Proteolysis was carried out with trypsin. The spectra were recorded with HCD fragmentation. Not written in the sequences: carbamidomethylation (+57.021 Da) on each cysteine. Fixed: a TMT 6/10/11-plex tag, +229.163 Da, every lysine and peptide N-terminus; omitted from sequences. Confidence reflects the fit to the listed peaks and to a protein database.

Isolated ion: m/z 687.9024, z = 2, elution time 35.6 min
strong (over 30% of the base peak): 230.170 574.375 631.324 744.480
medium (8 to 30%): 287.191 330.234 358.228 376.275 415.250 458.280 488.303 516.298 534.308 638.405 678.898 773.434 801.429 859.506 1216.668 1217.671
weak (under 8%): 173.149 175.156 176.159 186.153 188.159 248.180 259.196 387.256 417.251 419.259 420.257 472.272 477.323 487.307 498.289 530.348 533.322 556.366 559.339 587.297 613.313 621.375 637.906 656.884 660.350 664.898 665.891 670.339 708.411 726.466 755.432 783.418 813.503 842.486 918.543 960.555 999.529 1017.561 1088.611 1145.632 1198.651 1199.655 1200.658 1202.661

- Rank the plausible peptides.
  GAGTN(deam)GLPTK
ID confidence: 0.99
Close rivals: nothing close

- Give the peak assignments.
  {"tag ion": 230.170, "a1": 259.196, "b1": 287.191, "a2": 330.234, "b2": 358.228, "y1": 376.275, "a3": 387.256, "b3": 415.250, "y7-NH3^2+": 472.272, "y2": 477.323, "a4": 488.303, "b4-H2O": 498.289, "b4": 516.298, "y3-H2O": 556.366, "y3": 574.375, "b5-H2O": 613.313, "b5": 631.324, "b6-H2O": 670.339, "prec-H2O^2+": 678.898, "y5-H2O": 726.466, "y5": 744.480, "a7": 773.434, "b7-H2O": 783.418, "b7": 801.429, "y6-NH3": 842.486, "y6": 859.506, "y7": 960.555, "b9": 999.529, "y9": 1088.611}

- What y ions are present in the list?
  y1, y2, y3, y5, y6, y7 and y9.